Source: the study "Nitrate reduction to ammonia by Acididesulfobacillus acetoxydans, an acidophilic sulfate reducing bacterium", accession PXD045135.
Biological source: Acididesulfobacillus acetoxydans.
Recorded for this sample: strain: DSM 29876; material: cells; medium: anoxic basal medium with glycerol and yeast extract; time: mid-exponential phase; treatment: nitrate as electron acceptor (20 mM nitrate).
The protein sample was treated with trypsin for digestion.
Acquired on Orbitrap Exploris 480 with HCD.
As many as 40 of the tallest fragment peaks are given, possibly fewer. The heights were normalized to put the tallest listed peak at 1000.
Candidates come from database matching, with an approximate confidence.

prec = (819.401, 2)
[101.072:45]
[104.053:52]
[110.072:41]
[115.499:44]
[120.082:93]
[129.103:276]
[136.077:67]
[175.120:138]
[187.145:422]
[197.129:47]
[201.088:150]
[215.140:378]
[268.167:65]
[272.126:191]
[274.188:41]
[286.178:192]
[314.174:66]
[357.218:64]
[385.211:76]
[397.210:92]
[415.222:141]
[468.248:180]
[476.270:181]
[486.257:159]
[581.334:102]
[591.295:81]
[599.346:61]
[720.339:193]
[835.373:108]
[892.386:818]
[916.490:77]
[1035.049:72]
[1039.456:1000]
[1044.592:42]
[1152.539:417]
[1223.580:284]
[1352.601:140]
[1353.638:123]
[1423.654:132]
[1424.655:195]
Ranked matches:
#1 TLAEALFGDEDAMVR	99%
Molecular formula: C70H112N18O25S
Calculated mass: 1636.7767 Da
Matched intensity: 86%
Backbone bonds with an ion: 12 of 14
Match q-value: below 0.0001
Species: Acididesulfobacillus acetoxydans
Measured neutral mass: 1636.787 Da
Assigned peaks: Imm-M = 104.053 | Imm-F = 120.082 | y1 = 175.120 | a2 = 187.145 | b2-H2O = 197.129 | internal-AE = 201.088 | b2 = 215.140 | b3-H2O = 268.167 | internal-AEA = 272.126 | y2 = 274.188 | b3 = 286.178 | internal-LAE = 314.174 | internal-LAEA = 385.211 | b4-H2O = 397.210 | b4 = 415.222 | b5-H2O = 468.248 | y4 = 476.270 | b5 = 486.257 | b6-H2O = 581.334 | y5 = 591.295 | b6 = 599.346 | y6 = 720.339 | y7 = 835.373 | y8 = 892.386 | y9 = 1039.456 | y10 = 1152.539 | y11 = 1223.580 | y13 = 1423.654 | y13+i = 1424.655